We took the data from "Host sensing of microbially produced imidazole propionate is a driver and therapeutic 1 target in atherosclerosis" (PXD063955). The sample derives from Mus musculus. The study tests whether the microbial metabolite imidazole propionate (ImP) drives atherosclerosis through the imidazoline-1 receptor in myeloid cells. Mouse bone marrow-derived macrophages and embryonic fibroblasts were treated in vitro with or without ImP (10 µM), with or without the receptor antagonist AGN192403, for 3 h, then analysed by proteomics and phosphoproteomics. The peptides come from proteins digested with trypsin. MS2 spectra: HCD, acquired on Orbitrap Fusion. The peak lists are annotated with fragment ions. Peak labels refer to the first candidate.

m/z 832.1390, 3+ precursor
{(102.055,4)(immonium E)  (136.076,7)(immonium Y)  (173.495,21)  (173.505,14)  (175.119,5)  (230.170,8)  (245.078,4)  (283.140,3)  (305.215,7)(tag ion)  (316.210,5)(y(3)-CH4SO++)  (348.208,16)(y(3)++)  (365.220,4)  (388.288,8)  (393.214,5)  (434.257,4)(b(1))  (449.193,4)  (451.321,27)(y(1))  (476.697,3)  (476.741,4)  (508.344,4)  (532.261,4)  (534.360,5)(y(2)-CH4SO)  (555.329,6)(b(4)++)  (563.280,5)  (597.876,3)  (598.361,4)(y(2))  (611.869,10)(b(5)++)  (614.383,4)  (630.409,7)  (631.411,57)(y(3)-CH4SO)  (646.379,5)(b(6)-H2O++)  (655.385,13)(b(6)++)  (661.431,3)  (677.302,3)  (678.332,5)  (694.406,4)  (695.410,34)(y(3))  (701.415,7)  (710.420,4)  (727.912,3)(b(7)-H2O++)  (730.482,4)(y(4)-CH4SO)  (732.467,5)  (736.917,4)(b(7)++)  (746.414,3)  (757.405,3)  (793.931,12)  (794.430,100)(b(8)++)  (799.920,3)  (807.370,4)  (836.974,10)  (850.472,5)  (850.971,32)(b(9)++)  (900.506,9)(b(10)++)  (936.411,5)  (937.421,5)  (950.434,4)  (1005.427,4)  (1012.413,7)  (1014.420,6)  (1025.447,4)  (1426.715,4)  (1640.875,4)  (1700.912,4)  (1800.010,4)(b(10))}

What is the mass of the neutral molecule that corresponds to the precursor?
M = (m/z − 1.00728) × 3 = 2493.395 Da.

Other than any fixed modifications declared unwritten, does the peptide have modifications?
Yes. The peptide carries the following: a TMTpro tag on the N-terminus, a TMTpro tag on K2, oxidation on M12 and a TMTpro tag on K13.

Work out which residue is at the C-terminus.
Lysine, K.

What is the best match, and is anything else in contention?
[TMTpro]-EK[TMTpro]ENLSYDLVPM[Oxidation]K[TMTpro]
Probability: 99%
Another precursor seems to contribute: [TMTpro]-EDEEESLNEVGYDDIGGC[Carbamidomethyl]R, 3+, precursor 830.70. Ions: 175.119 is y(1), 449.193 is y(4), 677.302 is y(6), 678.332 is b(3), 807.370 is b(4), 936.411 is b(5), 1012.413 is y(9)